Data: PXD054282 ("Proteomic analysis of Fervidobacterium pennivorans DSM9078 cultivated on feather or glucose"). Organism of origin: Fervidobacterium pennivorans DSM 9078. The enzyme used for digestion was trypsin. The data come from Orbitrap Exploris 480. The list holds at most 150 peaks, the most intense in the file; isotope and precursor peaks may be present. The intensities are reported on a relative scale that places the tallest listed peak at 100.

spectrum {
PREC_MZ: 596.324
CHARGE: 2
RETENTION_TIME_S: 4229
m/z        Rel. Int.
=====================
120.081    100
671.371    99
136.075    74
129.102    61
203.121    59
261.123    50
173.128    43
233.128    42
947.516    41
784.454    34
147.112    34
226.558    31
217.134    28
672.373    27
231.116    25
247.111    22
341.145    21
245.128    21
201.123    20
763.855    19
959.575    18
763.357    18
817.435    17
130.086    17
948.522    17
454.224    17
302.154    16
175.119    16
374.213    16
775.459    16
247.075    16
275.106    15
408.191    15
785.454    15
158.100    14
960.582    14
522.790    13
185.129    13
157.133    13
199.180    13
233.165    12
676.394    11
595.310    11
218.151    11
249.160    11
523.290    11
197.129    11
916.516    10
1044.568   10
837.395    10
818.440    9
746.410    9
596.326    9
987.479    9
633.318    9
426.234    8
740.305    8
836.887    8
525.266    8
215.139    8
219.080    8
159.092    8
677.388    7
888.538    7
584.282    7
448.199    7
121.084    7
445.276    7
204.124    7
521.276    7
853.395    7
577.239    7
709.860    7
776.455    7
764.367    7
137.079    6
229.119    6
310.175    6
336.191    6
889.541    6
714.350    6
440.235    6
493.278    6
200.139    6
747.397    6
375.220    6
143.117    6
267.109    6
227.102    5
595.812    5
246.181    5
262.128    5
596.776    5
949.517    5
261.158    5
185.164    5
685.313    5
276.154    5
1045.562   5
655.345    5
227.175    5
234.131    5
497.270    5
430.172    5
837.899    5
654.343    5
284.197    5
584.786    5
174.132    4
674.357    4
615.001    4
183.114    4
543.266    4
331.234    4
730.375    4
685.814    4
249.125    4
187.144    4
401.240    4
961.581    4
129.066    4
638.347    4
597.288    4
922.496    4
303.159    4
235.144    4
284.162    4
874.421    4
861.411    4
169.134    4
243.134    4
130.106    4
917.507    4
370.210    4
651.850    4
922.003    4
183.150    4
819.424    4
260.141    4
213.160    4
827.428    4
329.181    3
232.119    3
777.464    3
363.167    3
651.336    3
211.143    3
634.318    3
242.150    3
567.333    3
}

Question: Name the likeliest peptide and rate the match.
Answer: FPYLPENIAK - 0.99

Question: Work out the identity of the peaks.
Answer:
ion	m/z
imm. F	120.081
imm. F isotope	121.084
y1-H2O	129.102
y1-NH3	130.086
y1-H2O isotope	130.106
imm. Y	136.075
imm. Y isotope	137.079
y1	147.112
y2-H2O	200.139
y2-NH3	201.123
a2	217.134
y2	218.151
b2	245.128
y3	331.234
y6(2+)	336.191
int(PEN)	341.145
b3	408.191
y4	445.276
a4	493.278
b4	521.276
y9(2+)	522.790
y9(2+) isotope	523.290
int(PENIA)	525.266
parent(2+)	596.326
y6-NH3	654.343
y6	671.371
y6 isotope	672.373
y7	784.454
y7 isotope	785.454
b7	861.411
y8	947.516
y8 isotope	948.522
y8 2nd isotope	949.517
y9	1044.568
y9 isotope	1045.562
Likely also present: MVAIVSTLVEK, charge 2, m/z 595.35; its peaks: b2 231.116, y2 276.154, b3 302.154, y7 775.459, y8 888.538, y9 959.575